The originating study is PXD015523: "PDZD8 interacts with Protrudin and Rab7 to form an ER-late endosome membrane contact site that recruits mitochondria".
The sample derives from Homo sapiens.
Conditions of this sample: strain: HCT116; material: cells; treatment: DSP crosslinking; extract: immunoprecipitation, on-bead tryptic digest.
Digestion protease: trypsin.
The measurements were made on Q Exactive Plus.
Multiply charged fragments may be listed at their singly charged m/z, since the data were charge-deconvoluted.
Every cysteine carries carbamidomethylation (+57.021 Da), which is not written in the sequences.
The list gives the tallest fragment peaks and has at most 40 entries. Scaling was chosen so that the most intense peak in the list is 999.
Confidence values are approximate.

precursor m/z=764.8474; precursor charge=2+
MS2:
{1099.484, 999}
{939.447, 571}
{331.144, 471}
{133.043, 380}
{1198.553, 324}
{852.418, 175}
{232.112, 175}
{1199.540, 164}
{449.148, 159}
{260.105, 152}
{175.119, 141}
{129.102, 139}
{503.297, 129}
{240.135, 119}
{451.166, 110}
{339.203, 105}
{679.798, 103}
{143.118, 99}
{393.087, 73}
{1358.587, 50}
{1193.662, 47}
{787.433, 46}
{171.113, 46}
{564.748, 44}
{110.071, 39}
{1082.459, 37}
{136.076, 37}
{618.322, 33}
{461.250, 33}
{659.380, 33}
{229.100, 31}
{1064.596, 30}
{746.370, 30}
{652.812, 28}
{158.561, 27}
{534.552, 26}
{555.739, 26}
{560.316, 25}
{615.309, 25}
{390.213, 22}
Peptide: GLCVCSSFDQTVR - secure
Mods: only the fixed ones; Monoisotopic mass: 1527.6810 Da; Intensity explained: 73%; Backbone bonds with an ion: 8 of 12; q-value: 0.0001; Source protein: Dynein axonemal assembly factor 10 (DNAAF10, Q96MX6); Position in protein: 335-347
Peak assignments: 175.119 -> y1; 503.297 -> y4; 618.322 -> y5; 852.418 -> y7; 939.447 -> y8; 1099.484 -> y9; 1198.553 -> y10; 1358.587 -> y11; 679.798 -> y11++; 171.113 -> b2; 331.144 -> b3; 1082.459 -> y9-NH3; 143.118 -> a2; 232.112 -> CV-CO internal; 260.105 -> CV internal; 133.043 -> imm. C(cam)